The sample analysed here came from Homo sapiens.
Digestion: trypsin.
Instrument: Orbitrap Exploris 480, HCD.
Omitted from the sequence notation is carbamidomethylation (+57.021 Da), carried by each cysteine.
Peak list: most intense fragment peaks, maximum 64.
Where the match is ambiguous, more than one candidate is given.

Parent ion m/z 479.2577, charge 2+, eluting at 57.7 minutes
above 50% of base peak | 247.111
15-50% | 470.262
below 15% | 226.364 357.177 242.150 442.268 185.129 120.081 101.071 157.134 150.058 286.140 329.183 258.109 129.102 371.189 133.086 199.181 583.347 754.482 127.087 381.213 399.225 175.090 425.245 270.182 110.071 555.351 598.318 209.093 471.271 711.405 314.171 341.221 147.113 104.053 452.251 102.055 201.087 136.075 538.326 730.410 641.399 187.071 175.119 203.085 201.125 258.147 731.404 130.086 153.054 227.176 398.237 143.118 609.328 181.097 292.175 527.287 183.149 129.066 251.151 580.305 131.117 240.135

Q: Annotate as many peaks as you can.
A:
150.058  y1 +M
247.111  y2 +P
185.129  b2 +IA
314.171  b3 +E
371.189  b4 +G
470.262  b5 +V
583.347  b6 +L
711.405  b7 +Q
452.251  b5-18
157.134  a2
442.268  a5
555.351  a6
187.071  EG internal
201.087  AE internal
242.150  LQ internal
258.109  AEG internal
270.182  GVL internal
286.140  EGV internal
341.221  VLQ internal
357.177  AEGV internal
399.225  EGVL internal
101.071  Imm-Q
102.055  Imm-E
104.053  Imm-M

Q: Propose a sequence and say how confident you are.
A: IAEGVLQPM
P(correct): 99%

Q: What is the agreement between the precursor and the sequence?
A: The mass error is +0.8 ppm, as the calculated m/z is 479.2573.

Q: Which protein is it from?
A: Unconventional myosin-Vb (MYO5B, Q9ULV0), residues 1608 to 1616.

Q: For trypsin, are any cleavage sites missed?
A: No site was missed.